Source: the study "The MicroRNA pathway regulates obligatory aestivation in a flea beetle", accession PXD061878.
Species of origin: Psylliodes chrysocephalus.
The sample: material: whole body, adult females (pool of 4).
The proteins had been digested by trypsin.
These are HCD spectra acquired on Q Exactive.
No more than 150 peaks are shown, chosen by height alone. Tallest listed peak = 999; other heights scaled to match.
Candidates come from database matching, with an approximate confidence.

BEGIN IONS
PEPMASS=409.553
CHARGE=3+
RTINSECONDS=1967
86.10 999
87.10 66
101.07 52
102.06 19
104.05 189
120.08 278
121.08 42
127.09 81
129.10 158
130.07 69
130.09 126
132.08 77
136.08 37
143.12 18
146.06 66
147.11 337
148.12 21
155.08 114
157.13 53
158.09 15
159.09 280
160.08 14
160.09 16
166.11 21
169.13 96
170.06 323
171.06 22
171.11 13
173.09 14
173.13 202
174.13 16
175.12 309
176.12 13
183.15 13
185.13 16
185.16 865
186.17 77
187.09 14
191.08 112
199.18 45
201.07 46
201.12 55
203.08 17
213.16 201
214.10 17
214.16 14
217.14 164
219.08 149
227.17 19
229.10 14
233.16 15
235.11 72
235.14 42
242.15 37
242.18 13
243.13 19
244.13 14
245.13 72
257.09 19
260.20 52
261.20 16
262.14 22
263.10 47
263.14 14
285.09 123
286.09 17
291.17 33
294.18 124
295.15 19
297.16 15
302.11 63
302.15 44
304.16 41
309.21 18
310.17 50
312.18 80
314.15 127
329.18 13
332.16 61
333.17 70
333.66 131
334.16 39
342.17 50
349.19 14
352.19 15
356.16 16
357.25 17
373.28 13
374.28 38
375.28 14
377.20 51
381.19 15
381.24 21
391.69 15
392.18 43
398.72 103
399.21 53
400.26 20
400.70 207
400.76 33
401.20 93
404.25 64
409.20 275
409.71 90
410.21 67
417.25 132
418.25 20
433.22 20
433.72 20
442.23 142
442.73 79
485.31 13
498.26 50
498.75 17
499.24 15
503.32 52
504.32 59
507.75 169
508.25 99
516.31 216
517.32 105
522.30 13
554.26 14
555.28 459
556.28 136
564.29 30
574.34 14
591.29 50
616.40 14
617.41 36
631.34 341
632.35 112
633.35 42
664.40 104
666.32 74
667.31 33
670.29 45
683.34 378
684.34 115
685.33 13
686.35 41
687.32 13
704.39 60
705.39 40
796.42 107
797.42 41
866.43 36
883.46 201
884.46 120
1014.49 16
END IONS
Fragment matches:
175.12: y1
312.18: y2
498.26: y3
555.28: y4
683.34: y5
342.17: y5++
796.42: y6
398.72: y6++
883.46: y7
442.23: y7++
1014.49: y8
507.75: y8++
564.29: y9++
213.16: b2
158.09: y1-NH3
295.15: y2-NH3
666.32: y5-NH3
333.66: y5-NH3++
866.43: y7-NH3
433.22: y7-H2O++
433.72: y7-NH3++
498.75: y8-H2O++
185.16: a2
173.13: SI-CO internal
191.08: MS-CO internal
201.07: MS-H2O internal
201.12: SI internal
217.14: IM-CO internal
219.08: MS internal
242.15: IQ internal
245.13: IM internal
314.15: IMS-H2O internal
332.16: IMS internal
86.10: imm(L/I)
101.07: imm(Q)
104.05: imm(M)
159.09: imm(W)
87.10: imm(L/I) isotope
160.09: imm(W) isotope
174.13: SI-CO internal isotope
176.12: y1 isotope
186.17: a2 isotope
214.16: b2 isotope
334.16: y5-NH3++ isotope
399.21: y6++ isotope
442.73: y7++ isotope
508.25: y8++ isotope
556.28: y4 isotope
684.34: y5 isotope
797.42: y6 isotope
884.46: y7 isotope
Leading candidate: VIMSIQGWHR 99%
Elemental formula: C55H87N17O13S | Intensity explained: 54% | Bonds covered: 9 of 9 | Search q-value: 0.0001 | Protein: Cytochrome P450 (PSYICH_LOCUS15436, A0A9P0DF42) | Species: Psylliodes chrysocephalus | Order not shown by the fragments: none